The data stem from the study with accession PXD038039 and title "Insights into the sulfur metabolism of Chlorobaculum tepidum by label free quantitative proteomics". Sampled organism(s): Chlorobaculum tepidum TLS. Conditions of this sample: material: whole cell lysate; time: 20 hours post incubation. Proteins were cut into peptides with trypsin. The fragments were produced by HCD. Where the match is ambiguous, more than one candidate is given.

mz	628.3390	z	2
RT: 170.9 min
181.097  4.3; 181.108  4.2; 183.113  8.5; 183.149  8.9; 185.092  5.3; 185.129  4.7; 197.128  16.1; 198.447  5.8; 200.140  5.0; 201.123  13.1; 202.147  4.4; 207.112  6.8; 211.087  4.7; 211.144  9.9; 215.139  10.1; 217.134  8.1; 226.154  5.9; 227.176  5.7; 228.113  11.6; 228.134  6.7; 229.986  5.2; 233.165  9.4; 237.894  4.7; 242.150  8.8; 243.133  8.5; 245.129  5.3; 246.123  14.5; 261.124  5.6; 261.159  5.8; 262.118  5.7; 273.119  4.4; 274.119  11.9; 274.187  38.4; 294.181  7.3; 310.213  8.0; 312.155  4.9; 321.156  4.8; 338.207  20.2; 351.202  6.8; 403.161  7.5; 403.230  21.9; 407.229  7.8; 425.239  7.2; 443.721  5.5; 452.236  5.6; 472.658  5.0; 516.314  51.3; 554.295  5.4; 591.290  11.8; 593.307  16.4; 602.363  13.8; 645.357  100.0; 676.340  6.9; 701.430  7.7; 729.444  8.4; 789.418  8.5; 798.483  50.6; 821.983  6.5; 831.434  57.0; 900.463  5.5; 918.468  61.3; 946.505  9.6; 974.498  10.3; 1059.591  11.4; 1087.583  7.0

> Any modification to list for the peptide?
Yes, list cyclisation to pyroglutamate on the N-terminus.

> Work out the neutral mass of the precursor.
1254.663 Da, i.e. (m/z − 1.00728) × 2.

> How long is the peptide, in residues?
10 residues.

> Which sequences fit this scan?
{"(pyro)-QLLSWELEVR": "firm, 99%"}

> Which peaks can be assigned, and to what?
183.113  int LS-H2O
197.128  a2
201.123  int LS
207.112  b2-H2O
215.139  int EL-CO
227.176  int LL
243.133  int EL
246.123  int SW-CO
274.119  int SW
274.187  y2
310.213  a3
338.207  b3
403.161  int SWE
403.230  y3
407.229  b4-H2O
425.239  b4
516.314  y4
593.307  b5-H2O
645.357  y5
831.434  y6
900.463  y7-H2O
918.468  y7

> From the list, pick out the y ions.
y2, y3, y4, y5, y6 and y7.